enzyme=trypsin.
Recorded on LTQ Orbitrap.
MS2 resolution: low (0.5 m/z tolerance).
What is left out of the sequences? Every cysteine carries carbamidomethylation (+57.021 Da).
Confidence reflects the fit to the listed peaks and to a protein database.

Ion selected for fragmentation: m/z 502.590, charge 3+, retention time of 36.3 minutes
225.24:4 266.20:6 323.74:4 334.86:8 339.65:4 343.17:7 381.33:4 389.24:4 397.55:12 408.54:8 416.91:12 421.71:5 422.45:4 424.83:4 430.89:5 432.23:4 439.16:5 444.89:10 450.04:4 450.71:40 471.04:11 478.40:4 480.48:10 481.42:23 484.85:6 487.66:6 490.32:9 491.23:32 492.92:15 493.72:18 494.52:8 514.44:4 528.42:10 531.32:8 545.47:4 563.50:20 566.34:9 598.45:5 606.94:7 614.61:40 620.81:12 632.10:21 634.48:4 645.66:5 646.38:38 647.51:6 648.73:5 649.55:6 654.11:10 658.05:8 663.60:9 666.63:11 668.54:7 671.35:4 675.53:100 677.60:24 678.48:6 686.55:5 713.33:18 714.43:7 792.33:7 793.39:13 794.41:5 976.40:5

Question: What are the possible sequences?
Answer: GVSHGQFFDQHLK[Label:13C(6)], 0.99

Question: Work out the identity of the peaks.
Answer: y11^2+ = 675.53; y11^3+ = 450.71; y5 = 646.38; b12^2+ = 677.60; y10^2+ = 632.10; y9^2+ = 563.50; b7 = 713.33; y6 = 793.39; y6^2+ = 397.55; b11^2+ = 620.81; y7^2+ = 471.04; b6 = 566.34; y4 = 531.32; b7 isotope = 714.43; y5 isotope = 647.51; b8^2+ = 430.89; y6 isotope = 794.41; b4 = 381.33

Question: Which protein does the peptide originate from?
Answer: Alpha-1,3-mannosyl-glycoprotein 2-beta-N-acetylglucosaminyltransferase (Mgat1, P27808), residues 320 to 332.

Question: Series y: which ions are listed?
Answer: y4, y5, y6, y7, y9, y10 and y11.